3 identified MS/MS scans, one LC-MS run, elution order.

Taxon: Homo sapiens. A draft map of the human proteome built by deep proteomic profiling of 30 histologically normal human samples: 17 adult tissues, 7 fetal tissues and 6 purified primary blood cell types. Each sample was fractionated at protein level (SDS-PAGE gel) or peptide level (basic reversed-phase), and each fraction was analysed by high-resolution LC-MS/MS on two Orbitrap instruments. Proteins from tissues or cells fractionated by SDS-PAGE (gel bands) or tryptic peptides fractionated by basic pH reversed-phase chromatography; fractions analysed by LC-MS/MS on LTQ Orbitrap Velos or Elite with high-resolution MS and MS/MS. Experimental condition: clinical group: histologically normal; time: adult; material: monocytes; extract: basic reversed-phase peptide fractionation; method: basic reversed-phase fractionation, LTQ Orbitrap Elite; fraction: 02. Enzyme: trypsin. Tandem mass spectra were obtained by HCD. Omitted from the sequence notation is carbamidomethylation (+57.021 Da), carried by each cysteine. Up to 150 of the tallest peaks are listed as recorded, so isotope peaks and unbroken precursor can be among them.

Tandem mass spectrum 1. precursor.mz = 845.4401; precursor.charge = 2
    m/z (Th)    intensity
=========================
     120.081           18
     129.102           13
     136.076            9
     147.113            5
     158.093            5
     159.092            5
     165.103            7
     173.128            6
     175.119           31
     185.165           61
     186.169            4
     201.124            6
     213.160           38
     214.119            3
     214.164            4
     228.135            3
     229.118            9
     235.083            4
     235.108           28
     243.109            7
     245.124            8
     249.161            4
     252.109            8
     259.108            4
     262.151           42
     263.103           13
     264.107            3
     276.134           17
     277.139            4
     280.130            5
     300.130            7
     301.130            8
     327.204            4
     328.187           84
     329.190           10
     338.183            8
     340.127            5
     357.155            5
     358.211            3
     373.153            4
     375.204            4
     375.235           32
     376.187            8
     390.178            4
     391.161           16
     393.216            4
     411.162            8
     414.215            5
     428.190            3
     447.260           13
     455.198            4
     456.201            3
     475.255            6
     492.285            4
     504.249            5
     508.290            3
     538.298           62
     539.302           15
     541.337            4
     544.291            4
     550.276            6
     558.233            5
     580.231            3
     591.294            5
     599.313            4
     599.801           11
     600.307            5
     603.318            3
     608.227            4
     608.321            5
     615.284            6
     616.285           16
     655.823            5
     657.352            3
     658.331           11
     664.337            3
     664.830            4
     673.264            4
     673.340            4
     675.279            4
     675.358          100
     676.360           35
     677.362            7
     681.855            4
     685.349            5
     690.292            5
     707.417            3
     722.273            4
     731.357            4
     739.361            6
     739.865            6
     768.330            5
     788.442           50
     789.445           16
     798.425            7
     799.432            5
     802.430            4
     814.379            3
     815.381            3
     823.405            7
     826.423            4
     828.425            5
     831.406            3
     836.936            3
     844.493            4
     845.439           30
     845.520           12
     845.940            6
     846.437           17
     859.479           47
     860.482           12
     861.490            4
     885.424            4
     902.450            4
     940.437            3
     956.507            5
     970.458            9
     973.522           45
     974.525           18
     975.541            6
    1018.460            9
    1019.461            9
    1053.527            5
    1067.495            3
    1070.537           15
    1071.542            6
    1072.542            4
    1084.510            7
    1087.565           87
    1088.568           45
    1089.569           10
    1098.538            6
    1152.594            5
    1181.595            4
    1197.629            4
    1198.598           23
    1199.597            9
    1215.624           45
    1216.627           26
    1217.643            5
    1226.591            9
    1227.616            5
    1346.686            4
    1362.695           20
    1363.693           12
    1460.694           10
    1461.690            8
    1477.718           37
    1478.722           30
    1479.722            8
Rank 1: VLDFQNNAIHYISR, 0.99
Fragment matches: 675.358 is y5; 1087.565 is y9; 328.187 is b3; 538.298 is y4; 185.165 is a2; 788.442 is y6; 859.479 is y7; 1088.568 is y9 isotope; 973.522 is y8; 1215.624 is y10; 262.151 is y2; 213.160 is b2; 1477.718 is y12; 676.360 is y5 isotope; 375.235 is y3; 175.119 is y1; 1478.722 is y12 isotope; 845.439 is parent^2; 235.108 is DF-CO internal; 1216.627 is y10 isotope; 1198.598 is y10-NH3; 1362.695 is y11; 974.525 is y8 isotope; 120.081 is immonium F; 276.134 is FQ internal; 391.161 is DFQ internal; 789.445 is y6 isotope; 1070.537 is y9-NH3; 539.302 is y4 isotope; 447.260 is a4; 263.103 is DF internal; 1363.693 is y11 isotope; 860.482 is y7 isotope; 658.331 is b11^2; 599.801 is y10-NH3^2; 1089.569 is y9 2nd isotope; 1460.694 is y12-NH3; 329.190 is b3 isotope; 1199.597 is y10-NH3 isotope; 229.118 is LD internal; 136.076 is immonium Y; 301.130 is HY internal; 1479.722 is y12 2nd isotope; 245.124 is y2-NH3; 1461.690 is y12-NH3 isotope; 376.187 is LDF internal; 300.130 is NNA internal; 677.362 is y5 2nd isotope; 243.109 is QN internal; 173.128 is IS-CO internal; 739.361 is y12^2; 845.940 is parent^2 isotope; 1071.542 is y9-NH3 isotope; 739.865 is y12^2 isotope; 475.255 is b4; 201.124 is IS internal; 608.321 is y10^2; 600.307 is y10-NH3^2 isotope; 414.215 is IHY internal; 504.249 is LDFQ internal; 158.093 is y1-NH3; 357.155 is QNN internal; 861.490 is y7 2nd isotope; 681.855 is y11^2; 186.169 is a2 isotope; 599.313 is y10-H2O^2; 544.291 is y9^2; 277.139 is FQ internal isotope; 390.178 is FQN internal; 214.164 is b2 isotope; 673.340 is y11-NH3^2; 1072.542 is y9-NH3 2nd isotope; 657.352 is y5-H2O; 814.379 is b7-NH3; 815.381 is b7-NH3 isotope; 831.406 is b7; 428.190 is QNNA internal; 603.318 is b5; 264.107 is DF internal isotope; 358.211 is y3-NH3

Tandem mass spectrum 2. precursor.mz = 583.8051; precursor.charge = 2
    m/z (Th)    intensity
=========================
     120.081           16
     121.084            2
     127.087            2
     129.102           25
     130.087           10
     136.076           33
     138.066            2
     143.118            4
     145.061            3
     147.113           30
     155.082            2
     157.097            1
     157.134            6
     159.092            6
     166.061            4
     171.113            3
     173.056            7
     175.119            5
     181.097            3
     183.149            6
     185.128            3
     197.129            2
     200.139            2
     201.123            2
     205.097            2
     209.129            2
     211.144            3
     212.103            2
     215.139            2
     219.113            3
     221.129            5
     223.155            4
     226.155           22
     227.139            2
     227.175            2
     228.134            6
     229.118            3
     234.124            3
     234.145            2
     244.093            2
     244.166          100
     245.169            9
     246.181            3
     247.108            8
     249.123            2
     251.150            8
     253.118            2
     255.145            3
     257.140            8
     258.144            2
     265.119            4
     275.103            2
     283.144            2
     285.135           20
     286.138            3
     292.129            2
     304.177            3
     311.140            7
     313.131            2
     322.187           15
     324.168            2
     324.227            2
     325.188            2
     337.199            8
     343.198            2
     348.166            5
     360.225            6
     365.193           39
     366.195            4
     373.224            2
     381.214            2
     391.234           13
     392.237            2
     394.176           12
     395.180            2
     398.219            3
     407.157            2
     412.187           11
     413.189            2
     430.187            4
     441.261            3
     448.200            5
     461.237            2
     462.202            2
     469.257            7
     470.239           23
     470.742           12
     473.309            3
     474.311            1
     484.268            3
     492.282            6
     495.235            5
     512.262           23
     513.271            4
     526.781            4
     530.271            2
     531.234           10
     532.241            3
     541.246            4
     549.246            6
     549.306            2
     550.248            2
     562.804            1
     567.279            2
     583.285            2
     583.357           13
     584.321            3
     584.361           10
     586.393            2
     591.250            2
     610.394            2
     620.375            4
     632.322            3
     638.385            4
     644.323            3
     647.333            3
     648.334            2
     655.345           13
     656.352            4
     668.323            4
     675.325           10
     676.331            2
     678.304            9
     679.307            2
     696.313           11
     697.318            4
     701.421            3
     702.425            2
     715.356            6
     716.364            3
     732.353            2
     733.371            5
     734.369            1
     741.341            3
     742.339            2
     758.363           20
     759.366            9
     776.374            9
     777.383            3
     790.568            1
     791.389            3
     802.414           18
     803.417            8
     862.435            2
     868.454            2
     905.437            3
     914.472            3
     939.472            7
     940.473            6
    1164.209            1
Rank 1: [Carbamyl]-ALHFYTFPK, 0.99
Fragment matches: 244.166 is y2; 365.193 is b3; 136.076 is immonium Y; 147.113 is y1; 129.102 is y1-H2O; 470.239 is y7^2; 512.262 is b4; 226.155 is y2-H2O; 758.363 is b6-H2O; 285.135 is HF internal; 802.414 is y6; 120.081 is immonium F; 655.345 is y5; 391.234 is y3; 394.176 is FYT-H2O internal; 470.742 is y7^2 isotope; 412.187 is FYT internal; 675.325 is b5; 130.087 is y1-NH3; 759.366 is b6-H2O isotope; 776.374 is b6; 245.169 is y2 isotope; 251.150 is LH internal; 803.417 is y6 isotope; 337.199 is a3; 247.108 is YT-H2O internal; 257.140 is HF-CO internal; 939.472 is y7; 311.140 is FY internal; 228.134 is b2; 492.282 is y4; 549.246 is HFYT internal; 940.473 is y7 isotope; 221.129 is TF-CO internal; 448.200 is HFY internal; 223.155 is LH-CO internal; 366.195 is b3 isotope; 526.781 is y8^2; 265.119 is YT internal; 656.352 is y5 isotope; 647.333 is a5; 398.219 is LHF internal; 905.437 is b7-H2O; 286.138 is HF internal isotope; 484.268 is a4; 777.383 is b6 isotope; 249.123 is TF internal; 258.144 is HF-CO internal isotope; 413.189 is FYT internal isotope; 283.144 is FY-CO internal; 550.248 is HFYT internal isotope; 392.237 is y3 isotope; 676.331 is b5 isotope; 227.139 is y2-NH3; 461.237 is y7-H2O^2; 395.180 is FYT-H2O internal isotope; 121.084 is immonium F isotope; 648.334 is a5 isotope; 373.224 is y3-H2O; 200.139 is a2

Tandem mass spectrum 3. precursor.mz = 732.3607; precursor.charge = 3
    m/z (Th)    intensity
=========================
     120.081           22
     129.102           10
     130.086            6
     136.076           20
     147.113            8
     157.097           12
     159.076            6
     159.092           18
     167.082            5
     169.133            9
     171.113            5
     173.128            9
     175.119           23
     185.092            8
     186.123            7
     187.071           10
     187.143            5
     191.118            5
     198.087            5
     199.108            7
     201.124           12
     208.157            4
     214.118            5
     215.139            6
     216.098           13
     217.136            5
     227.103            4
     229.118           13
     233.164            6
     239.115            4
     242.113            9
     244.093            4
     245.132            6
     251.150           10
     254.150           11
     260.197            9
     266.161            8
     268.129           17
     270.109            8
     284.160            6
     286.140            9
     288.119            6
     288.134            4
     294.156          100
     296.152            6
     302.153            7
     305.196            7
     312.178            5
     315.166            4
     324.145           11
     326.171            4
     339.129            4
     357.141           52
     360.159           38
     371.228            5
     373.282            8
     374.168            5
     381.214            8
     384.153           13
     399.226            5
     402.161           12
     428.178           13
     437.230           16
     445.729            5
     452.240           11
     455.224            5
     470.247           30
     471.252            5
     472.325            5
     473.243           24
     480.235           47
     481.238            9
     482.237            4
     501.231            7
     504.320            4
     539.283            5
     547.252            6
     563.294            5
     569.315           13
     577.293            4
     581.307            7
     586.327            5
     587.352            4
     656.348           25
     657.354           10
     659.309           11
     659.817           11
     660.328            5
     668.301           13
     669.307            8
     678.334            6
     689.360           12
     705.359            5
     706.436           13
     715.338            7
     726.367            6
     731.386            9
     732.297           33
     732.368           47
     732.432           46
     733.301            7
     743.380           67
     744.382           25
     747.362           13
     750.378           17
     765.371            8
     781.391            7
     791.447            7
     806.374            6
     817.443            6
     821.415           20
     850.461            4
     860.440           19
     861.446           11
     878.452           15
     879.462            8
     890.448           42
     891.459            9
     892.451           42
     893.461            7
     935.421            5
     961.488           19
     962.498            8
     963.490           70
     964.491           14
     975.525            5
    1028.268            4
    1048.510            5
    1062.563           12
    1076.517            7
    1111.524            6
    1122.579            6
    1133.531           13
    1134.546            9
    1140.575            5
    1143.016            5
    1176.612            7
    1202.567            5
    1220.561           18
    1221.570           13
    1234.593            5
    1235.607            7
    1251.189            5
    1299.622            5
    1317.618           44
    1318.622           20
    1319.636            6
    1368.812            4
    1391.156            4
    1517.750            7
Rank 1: [Carbamyl]-LHWPTSLPSGDAFSSVGTHR, 0.99
Fragment matches: 294.156 is b2; 743.380 is y7; 357.141 is PSGD internal; 480.235 is b3; 1317.618 is y13; 890.448 is y8; 470.247 is y4; 744.382 is y7 isotope; 656.348 is y6; 175.119 is y1; 120.081 is immonium F; 1318.622 is y13 isotope; 961.488 is y9; 860.440 is b7-H2O; 159.092 is immonium W; 1220.561 is y12; 268.129 is PTS-H2O internal; 878.452 is b7; 1133.531 is y11; 428.178 is PSGDA internal; 1221.570 is y12 isotope; 569.315 is y5; 747.362 is b6-H2O; 157.097 is b1; 201.124 is SL internal; 659.309 is y13^2; 861.446 is b7-H2O isotope; 659.817 is y13^2 isotope; 324.145 is HW internal; 452.240 is a3; 187.071 is DA internal; 657.354 is y6 isotope; 129.102 is a1; 481.238 is b3 isotope; 173.128 is SL-CO internal; 286.140 is PTS internal; 242.113 is PSG internal; 891.459 is y8 isotope; 879.462 is b7 isotope; 266.161 is a2; 765.371 is b6; 185.092 is PS internal; 962.498 is y9 isotope; 199.108 is PT internal; 1076.517 is y10; 159.076 is GT internal; 678.334 is b5; 1319.636 is y13 2nd isotope; 296.152 is HW-CO internal; 171.113 is PT-CO internal; 399.226 is PTSL internal; 471.252 is y4 isotope; 660.328 is b5-H2O; 312.178 is y2; 167.082 is PS-H2O internal; 1234.593 is b11; 445.729 is y8^2; 239.115 is TH internal; 244.093 is GDA internal; 577.293 is b4; 850.461 is a7